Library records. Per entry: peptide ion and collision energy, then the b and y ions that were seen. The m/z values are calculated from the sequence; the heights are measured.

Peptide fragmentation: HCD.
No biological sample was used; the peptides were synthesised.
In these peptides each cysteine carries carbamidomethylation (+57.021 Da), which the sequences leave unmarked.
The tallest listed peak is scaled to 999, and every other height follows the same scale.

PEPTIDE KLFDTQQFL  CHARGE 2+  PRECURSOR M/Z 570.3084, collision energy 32
<132.102, 450> <y1>
<242.186, 106> <b2>
<279.170, 686> <y2>
<303.168, 25> <b5 2+>
<367.198, 133> <b6 2+>
<389.255, 234> <b3>
<407.229, 26> <y3>
<431.227, 83> <b7 2+>
<504.282, 320> <b4>
<504.761, 22> <b8 2+>
<605.329, 284> <b5>
<733.388, 645> <b6>
<861.446, 999> <b7>
<1008.515, 151> <b8>

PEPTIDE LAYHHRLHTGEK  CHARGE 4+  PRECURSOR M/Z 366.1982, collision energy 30
<147.113, 391> <y1>
<185.128, 69> <b2>
<276.155, 35> <y2>
<326.514, 24> <y8 3+>
<333.177, 241> <y3>
<372.200, 620> <y9 3+>
<420.738, 152> <y7 2+>
<426.555, 273> <y10 3+>
<434.225, 239> <y4>
<450.234, 449> <y11 3+>
<485.251, 136> <b4>
<489.267, 999> <y8 2+>
<557.797, 626> <y9 2+>
<571.283, 39> <y5>
<639.329, 41> <y10 2+>
<684.367, 28> <y6>
<778.411, 26> <b6>
<840.469, 72> <y7>
<977.528, 81> <y8>

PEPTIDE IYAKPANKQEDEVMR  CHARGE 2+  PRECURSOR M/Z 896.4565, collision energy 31
<175.119, 67> <y1>
<277.155, 406> <b2>
<306.159, 23> <y2>
<348.192, 203> <b3>
<405.228, 56> <y3>
<476.287, 36> <b4>
<534.270, 156> <y4>
<573.340, 22> <b5>
<574.772, 20> <y9 2+>
<610.290, 8> <y10 2+>
<644.377, 15> <b6>
<649.297, 52> <y5>
<658.817, 261> <y11 2+>
<722.864, 196> <y12 2+>
<758.383, 151> <y13 2+>
<778.340, 45> <y6>
<839.914, 78> <y14 2+>
<886.515, 9> <b8>
<906.399, 93> <y7>
<1034.494, 51> <y8>
<1148.536, 56> <y9>
<1219.574, 57> <y10>
<1258.643, 25> <b11>
<1316.626, 999> <y11>
<1444.721, 27> <y12>
<1515.758, 36> <y13>
<1617.794, 8> <b14>

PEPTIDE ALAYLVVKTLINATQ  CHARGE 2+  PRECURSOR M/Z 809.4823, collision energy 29
<147.076, 999> <y1>
<185.128, 775> <b2>
<248.124, 865> <y2>
<256.166, 954> <b3>
<419.229, 758> <b4>
<532.313, 614> <b5>
<631.381, 960> <b6>
<730.450, 632> <b7>
<888.515, 265> <y8>
<959.592, 377> <b9>
<987.583, 277> <y9>
<1185.760, 297> <b11>

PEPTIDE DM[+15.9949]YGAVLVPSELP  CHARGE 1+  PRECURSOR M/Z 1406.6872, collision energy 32
<116.071, 41> <y1>
<229.155, 38> <y2>
<263.070, 260> <b2>
<426.133, 124> <b3>
<483.154, 217> <b4>
<542.282, 385> <y5>
<554.192, 756> <b5>
<641.350, 110> <y6>
<653.260, 999> <b6>
<766.344, 985> <b7>
<865.412, 344> <b8>

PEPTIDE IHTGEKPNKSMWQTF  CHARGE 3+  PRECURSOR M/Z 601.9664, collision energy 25
<166.086, 405> <y1>
<251.150, 999> <b2>
<267.134, 883> <y2>
<352.198, 145> <b3>
<395.193, 55> <y3>
<538.262, 102> <b5>
<546.793, 24> <b10 2+>
<569.771, 70> <y9 2+>
<612.314, 71> <b11 2+>
<666.357, 54> <b6>
<705.353, 130> <b12 2+>
<726.851, 119> <y12 2+>
<769.383, 640> <b13 2+>
<777.375, 838> <y13 2+>
<819.906, 159> <b14 2+>
<845.904, 179> <y14 2+>
<927.439, 14> <y7>
<1138.535, 76> <y9>
<1409.699, 14> <b12>

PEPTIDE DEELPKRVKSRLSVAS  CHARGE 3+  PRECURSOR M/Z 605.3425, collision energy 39
<106.050, 192> <y1>
<177.087, 64> <y2>
<245.077, 589> <b2>
<374.119, 234> <b3>
<551.838, 72> <y10 2+>
<615.886, 36> <y11 2+>
<664.412, 999> <y12 2+>
<719.405, 61> <y7>
<720.954, 357> <y13 2+>
<785.475, 457> <y14 2+>
<847.500, 32> <y8>
<849.997, 35> <y15 2+>
<854.989, 49> <b15 2+>
<946.568, 48> <y9>